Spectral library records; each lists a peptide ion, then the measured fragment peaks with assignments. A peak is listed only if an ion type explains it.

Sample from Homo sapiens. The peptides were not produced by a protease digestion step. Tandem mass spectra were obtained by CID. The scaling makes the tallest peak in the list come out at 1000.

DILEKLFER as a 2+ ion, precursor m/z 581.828
201.123 , 262 (a2) / 229.117 , 120 (b2) / 243.134 , 85 (internal LE) / 304.160 , 49 (y2) / 324.195 , 35 (b3-H2O)
342.202 , 115 (b3) / 346.707 , 67 (y5²⁺) / 402.222 , 66 (y6-H2O²⁺) / 411.227 , 39 (y6²⁺) / 451.230 , 433 (y3)
467.771 , 1000 (y7²⁺) / 471.246 , 101 (b4) / 524.314 , 503 (y8²⁺) / 564.317 , 694 (y4) / 572.829 , 124 (p-H2O²⁺)
573.316 , 362 (p-NH3²⁺) / 692.410 , 595 (y5) / 712.427 , 127 (b6) / 803.437 , 44 (y6-H2O) / 804.420 , 37 (y6-NH3)
821.450 , 518 (y6) / 934.536 , 317 (y7) / 988.532 , 34 (b8) / 989.539 , 42 (b8 M+1)
Confidence: 0.99

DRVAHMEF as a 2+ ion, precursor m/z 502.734
233.096 , 19 (internal ME-CO) / 255.109 , 10 (b2-NH3) / 261.090 , 77 (internal ME) / 272.135 , 11 (b2) / 277.118 , 126 (y2-H2O)
290.154 , 105 (b5²⁺) / 295.129 , 18 (y2) / 355.674 , 148 (b6²⁺) / 411.189 , 15 (b7-H2O²⁺) / 411.685 , 12 (b7-NH3²⁺)
420.195 , 1000 (b7²⁺) / 426.169 , 49 (y3) / 436.217 , 16 (y7-H2O²⁺) / 442.241 , 61 (b4) / 445.220 , 136 (y7²⁺)
464.271 , 20 (internal RVAH) / 493.727 , 130 (p-H2O²⁺) / 563.228 , 37 (y4) / 579.300 , 304 (b5) / 710.341 , 177 (b6)
733.334 , 12 (y6) / 839.385 , 11 (b7)
Confidence: 0.99

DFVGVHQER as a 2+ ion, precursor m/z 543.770
235.108 , 456 (a2) / 263.102 , 289 (b2) / 285.144 , 130 (y4²⁺) / 304.162 , 72 (y2) / 334.677 , 38 (y5²⁺)
344.161 , 25 (b3-H2O) / 362.169 , 94 (b3) / 363.188 , 334 (y6²⁺) / 391.197 , 45 (a4) / 403.717 , 270 (y7-H2O²⁺)
412.722 , 764 (y7²⁺) / 419.192 , 218 (b4) / 432.220 , 251 (y3) / 486.256 , 399 (y8²⁺) / 490.265 , 62 (a5)
518.260 , 107 (b5) / 535.261 , 279 (p-NH3²⁺) / 569.279 , 853 (y4) / 655.319 , 104 (b6) / 668.347 , 137 (y5)
725.369 , 1000 (y6) / 783.380 , 46 (b7) / 806.427 , 210 (y7-H2O) / 824.438 , 184 (y7) / 912.420 , 49 (b8)
Confidence: 0.99

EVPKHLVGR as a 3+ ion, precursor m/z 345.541
175.118 , 21 (y1) / 201.123 , 20 (a2) / 222.651 , 10 (y4²⁺) / 269.505 , 46 (y7³⁺) / 302.527 , 14 (y8³⁺)
331.207 , 13 (y3) / 339.538 , 1000 (p-H2O³⁺) / 403.753 , 117 (y7²⁺) / 573.314 , 10 (b5-H2O)
Confidence: 0.95

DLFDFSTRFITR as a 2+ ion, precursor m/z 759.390
276.166 , 18 (y2) / 376.188 , 14 (b3) / 389.250 , 20 (y3) / 440.755 , 20 (y7²⁺) / 491.214 , 23 (b4)
505.283 , 45 (y8-H2O²⁺) / 505.779 , 57 (y8-NH3²⁺) / 514.288 , 877 (y8²⁺) / 536.319 , 102 (y4) / 563.289 , 17 (y9-NH3²⁺)
571.801 , 45 (y9²⁺) / 636.822 , 25 (y10-NH3²⁺) / 645.336 , 49 (y10²⁺) / 675.394 , 35 (y5-NH3) / 692.872 , 39 (y11-H2O²⁺)
701.878 , 1000 (y11²⁺) / 750.385 , 116 (p-H2O²⁺) / 750.881 , 178 (p-NH3²⁺) / 776.441 , 56 (y6-NH3) / 863.473 , 161 (y7-NH3)
982.462 , 38 (b8) / 1010.541 , 88 (y8-NH3) / 1125.569 , 100 (y9-NH3) / 1129.532 , 23 (b9) / 1214.619 , 14 (a10)
1242.614 , 43 (b10) / 1272.636 , 42 (y10-NH3) / 1325.651 , 16 (b11-H2O) / 1326.661 , 21 (b11-H2O M+1) / 1343.659 , 54 (b11)
Confidence: 0.99